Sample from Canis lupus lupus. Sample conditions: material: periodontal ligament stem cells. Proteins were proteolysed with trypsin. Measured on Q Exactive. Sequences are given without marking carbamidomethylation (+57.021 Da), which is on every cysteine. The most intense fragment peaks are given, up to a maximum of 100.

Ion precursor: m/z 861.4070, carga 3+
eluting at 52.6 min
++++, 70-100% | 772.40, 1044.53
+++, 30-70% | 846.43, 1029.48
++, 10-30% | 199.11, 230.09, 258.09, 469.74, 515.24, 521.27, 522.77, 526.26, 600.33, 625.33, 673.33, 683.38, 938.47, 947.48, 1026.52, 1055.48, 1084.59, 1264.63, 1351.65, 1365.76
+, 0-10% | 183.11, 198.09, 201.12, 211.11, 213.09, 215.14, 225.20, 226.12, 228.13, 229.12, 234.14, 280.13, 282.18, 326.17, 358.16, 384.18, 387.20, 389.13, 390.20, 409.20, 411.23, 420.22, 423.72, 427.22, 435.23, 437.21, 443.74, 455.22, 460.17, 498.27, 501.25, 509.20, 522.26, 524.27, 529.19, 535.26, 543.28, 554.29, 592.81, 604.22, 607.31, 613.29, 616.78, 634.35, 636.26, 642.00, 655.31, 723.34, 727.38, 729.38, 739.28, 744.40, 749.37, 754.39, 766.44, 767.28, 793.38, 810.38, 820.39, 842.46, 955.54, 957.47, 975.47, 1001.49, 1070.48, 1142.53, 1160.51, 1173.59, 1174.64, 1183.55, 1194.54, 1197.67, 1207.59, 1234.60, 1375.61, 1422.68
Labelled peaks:
234.14  y2
420.22  y3
521.27  y4
634.35  y5
749.37  y6
846.43  y7
423.72  y7++
947.48  y8
1044.53  y9
522.77  y9++
1207.59  y10
1264.63  y11
1351.65  y12
1422.68  y13
554.29  b7
625.33  b8
772.40  b9
1029.48  b11
1160.51  b12
1375.61  b15
1026.52  y9-H2O
607.31  b8-H2O
754.39  b9-H2O
1142.53  b12-H2O
1001.49  a11
199.11  PT internal
213.09  PD internal
215.14  IT internal
226.12  PAG internal
230.09  PC-CO internal
258.09  PC internal
326.17  PDI internal
387.20  AAFP internal
389.13  PCM internal
427.22  TPDI internal
455.22  PAGSAA internal
460.17  PCMA internal
604.22  PCMASG internal
613.29  PDITW internal
Peptide call: VPAGSAAAFPCMASGYPTPDITWSK
Match probability: 0.99
Modified residues: only the fixed ones | Formula: C116H172N28O35S2 | Monoisotopic mass: 2581.1981 Da | Mass error: +0.4 ppm | Bonds covered: 16 of 24 | Neutral mass: 2581.199 Da | Stretches of unproven order: V1-A7, P10-C11, S24-K25
Likely also present: EVEPALELLEPIDQK [z=2] - b2 229.12, b3 358.16, y3 390.20, y5 600.33, y6 729.38, y7 842.46, y8 955.54, y10 1197.67, y12 1365.76